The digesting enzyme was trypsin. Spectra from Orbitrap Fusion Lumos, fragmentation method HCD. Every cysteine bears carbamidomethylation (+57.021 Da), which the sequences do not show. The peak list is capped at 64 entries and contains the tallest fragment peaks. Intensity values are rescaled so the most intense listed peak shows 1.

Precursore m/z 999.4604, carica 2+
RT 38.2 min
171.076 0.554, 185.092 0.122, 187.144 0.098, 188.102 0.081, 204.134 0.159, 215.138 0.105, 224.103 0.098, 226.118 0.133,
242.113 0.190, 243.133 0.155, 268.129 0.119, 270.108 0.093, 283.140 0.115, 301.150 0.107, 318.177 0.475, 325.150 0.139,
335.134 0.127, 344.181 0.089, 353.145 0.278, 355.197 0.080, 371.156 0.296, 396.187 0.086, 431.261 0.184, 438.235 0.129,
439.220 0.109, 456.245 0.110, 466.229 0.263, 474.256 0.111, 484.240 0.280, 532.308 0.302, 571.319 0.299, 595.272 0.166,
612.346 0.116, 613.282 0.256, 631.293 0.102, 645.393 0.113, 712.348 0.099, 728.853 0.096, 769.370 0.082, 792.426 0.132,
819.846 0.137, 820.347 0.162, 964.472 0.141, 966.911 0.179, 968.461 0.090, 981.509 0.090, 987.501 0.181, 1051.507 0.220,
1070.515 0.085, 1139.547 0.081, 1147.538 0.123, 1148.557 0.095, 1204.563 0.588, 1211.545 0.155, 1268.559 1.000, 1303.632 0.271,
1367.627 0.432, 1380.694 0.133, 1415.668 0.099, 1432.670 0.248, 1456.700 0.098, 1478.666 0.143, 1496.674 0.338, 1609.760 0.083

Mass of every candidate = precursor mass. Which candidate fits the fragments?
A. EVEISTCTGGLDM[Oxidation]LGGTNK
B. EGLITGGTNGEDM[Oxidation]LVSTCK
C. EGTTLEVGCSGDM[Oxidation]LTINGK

Answer: C

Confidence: very high, 99%
Interpreted peaks:
187.144 internal TL-CO
204.134 y2
215.138 internal TL
243.133 internal LE
270.108 b3-H2O
301.150 y3-NH3
318.177 y3
344.181 internal TLE
371.156 b4-H2O
431.261 y4
484.240 b5-H2O
532.308 y5
613.282 b6-H2O
631.293 b6
645.393 y6
712.348 b7-H2O
769.370 b8-H2O
792.426 y7
964.472 y9
1051.507 y10
1147.538 y11-CH4SO
1204.563 y12-CH4SO
1211.545 y11
1268.559 y12
1303.632 y13-CH4SO
1367.627 y13
1432.670 y14-CH4SO
1478.666 y14-H2O
1496.674 y14
1609.760 y15